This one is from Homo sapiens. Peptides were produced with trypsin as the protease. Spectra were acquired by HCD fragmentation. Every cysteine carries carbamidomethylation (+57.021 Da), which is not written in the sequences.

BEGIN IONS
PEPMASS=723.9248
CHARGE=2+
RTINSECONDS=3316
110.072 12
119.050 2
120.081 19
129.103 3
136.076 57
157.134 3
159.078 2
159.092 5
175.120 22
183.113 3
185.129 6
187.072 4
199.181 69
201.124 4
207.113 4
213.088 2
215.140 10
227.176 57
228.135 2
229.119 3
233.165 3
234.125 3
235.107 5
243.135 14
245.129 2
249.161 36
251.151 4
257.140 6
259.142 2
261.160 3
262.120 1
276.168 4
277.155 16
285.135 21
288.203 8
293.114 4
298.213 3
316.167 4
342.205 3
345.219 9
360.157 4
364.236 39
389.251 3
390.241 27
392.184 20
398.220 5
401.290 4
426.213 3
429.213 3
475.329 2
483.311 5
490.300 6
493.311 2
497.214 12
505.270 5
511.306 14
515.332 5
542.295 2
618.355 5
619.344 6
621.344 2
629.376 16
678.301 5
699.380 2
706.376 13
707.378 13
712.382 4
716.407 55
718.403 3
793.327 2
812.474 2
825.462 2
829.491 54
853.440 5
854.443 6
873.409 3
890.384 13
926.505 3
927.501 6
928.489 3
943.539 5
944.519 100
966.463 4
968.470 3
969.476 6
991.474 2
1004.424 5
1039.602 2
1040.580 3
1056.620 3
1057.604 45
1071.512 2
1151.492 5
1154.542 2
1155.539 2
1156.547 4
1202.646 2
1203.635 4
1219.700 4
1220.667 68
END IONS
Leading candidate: LIYLN(deam)LSNNLIR
Confidence: confident
Formula: C66H111N17O19
Error: +7.5 ppm
Explained intensity: 65%
Species: Homo sapiens
Observed mass: 1445.835 Da
Explained peaks: 136.076: imm(Y); 175.120: y1; 183.113: LS-H2O internal; 199.181: a2; 201.124: LS internal; 227.176: b2; 228.135: NL internal; 229.119: LN(deam) internal; 249.161: IY-CO internal; 277.155: IY internal; 288.203: y2; 342.205: LN(deam)L internal; 390.241: b3; 392.184: YLN(deam) internal; 401.290: y3; 429.213: LSNN internal; 505.270: IYLN(deam) internal; 515.332: y4; 618.355: b5; 629.376: y5; 699.380: y6-NH3; 716.407: y6; 829.491: y7; 926.505: y8-H2O; 927.501: y8-NH3; 944.519: y8; 1039.602: y9-H2O; 1040.580: y9-NH3; 1057.604: y9; 1203.635: y10-NH3; 1220.667: y10